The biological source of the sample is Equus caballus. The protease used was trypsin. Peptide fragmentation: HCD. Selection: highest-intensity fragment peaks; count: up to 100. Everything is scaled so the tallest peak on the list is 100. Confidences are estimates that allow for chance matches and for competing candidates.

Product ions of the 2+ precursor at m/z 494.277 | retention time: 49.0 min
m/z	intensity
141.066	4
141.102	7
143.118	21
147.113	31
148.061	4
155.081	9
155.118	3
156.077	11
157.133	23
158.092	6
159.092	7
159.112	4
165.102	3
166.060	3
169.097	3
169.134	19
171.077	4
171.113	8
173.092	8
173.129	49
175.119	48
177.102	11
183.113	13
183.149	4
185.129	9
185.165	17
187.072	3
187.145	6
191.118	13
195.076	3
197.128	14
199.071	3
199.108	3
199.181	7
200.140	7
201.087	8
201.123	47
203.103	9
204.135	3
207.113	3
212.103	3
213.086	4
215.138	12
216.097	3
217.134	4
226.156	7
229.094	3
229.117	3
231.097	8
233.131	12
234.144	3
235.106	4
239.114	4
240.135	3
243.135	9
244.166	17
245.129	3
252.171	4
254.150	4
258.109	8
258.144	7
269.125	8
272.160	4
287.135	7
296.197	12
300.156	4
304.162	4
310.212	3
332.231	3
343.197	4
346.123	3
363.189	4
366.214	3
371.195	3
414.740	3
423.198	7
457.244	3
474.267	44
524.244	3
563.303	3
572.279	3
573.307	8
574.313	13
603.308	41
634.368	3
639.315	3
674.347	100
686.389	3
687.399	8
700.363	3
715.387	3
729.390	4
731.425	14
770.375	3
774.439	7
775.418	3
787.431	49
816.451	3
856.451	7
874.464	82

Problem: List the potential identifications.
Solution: ISIAEGIER [99%]

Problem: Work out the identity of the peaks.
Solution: 143.118 (int GI-CO), 157.133 (int IA-CO), 158.092 (y1-NH3), 171.113 (int GI), 173.092 (int AE-CO), 173.129 (a2), 175.119 (y1), 183.113 (b2-H2O), 185.129 (int IA), 187.072 (int EG), 201.087 (int AE), 201.123 (b2), 215.138 (int IE-CO), 243.135 (int IE), 254.150 (int SIA-H2O), 258.109 (int AEG), 272.160 (int SIA), 287.135 (y2-NH3), 296.197 (b3-H2O), 300.156 (int EGI), 304.162 (y2), 371.195 (int IAEG), 457.244 (y4-NH3), 474.267 (y4), 603.308 (y5), 674.347 (y6), 787.431 (y7), 856.451 (y8-H2O), 874.464 (y8)

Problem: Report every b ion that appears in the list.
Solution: b2.

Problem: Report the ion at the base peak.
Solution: m/z 674.347, ion y6, the last 6 residues (AEGIER), charge 1+.

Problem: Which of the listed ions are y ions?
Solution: y1, y2, y4, y5, y6, y7 and y8.